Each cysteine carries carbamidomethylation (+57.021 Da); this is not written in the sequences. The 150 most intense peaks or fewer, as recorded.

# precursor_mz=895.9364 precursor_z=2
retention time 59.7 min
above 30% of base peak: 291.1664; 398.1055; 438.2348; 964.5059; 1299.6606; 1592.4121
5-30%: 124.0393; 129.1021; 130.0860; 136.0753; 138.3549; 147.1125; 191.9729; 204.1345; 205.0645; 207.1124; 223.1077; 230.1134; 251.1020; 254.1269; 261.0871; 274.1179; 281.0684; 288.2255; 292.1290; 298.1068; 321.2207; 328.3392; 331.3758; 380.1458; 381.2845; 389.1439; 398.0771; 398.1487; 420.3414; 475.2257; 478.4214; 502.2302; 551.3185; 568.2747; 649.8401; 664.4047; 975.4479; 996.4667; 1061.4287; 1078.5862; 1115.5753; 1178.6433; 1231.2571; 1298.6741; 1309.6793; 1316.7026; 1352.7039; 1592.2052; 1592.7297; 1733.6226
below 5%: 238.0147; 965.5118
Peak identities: y1 +K = 147.11, y2 +G = 204.13, y3 +S = 291.17, y4 +F = 438.23, y5 +L = 551.32, y6 +L = 664.40, y9 +GNE = 964.51, y11 +TL = 1178.64, y13 +SS = 1352.70, b3 +FSG = 292.13, y1-H2O = 129.10, y1-NH3 = 130.09, b3-H2O = 274.12, a2 = 207.11, y9 M+1 = 965.51
Peptide: FSGM(+15.99)SSTLGNELLFSGK
Probability correct: 99%
Other candidates: none close
PTMs: oxidation on M4 | Formula: C78H123N19O27S | Calculated mass: 1789.8557 Da | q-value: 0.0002 | From protein: Phosphorylase b kinase regulatory subunit (A0A3Q0KRG1) | Residues: 443-459 | Protein's organism: Schistosoma mansoni | Observed mass: 1789.858 Da | Order not shown by the fragments: F1-G3, T7-L8, G9-E11

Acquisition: Derived from Schistosoma mansoni. Digested with trypsin. Measured on Q Exactive HF.